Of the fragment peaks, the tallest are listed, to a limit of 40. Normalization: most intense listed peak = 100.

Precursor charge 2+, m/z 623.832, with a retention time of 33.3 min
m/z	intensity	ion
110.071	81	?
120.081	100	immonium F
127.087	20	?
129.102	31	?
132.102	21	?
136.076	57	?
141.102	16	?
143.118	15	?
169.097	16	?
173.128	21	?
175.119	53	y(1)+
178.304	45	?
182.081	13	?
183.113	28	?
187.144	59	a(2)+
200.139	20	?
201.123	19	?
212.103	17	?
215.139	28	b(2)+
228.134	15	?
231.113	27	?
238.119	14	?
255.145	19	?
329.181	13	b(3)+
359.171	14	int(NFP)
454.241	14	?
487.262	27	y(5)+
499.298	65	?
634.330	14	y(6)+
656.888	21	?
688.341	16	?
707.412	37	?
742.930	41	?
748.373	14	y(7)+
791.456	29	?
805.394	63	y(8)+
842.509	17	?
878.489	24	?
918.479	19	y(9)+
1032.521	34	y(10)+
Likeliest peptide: TLNLGNFPAGSR
How sure: 99%
Formula: C54H87N17O17 | Calculated mass: 1245.6466 Da | Matched intensity: 37% | Backbone bonds with an ion: 7 of 11 | Neutral mass: 1245.649 Da | Stretches of unproven order: T1-L2, P8-S11

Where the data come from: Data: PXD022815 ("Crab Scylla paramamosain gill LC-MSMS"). Biological source: Scylla paramamosain. Digestion protease: trypsin. Instrument: Orbitrap Fusion Lumos (fragmentation by HCD).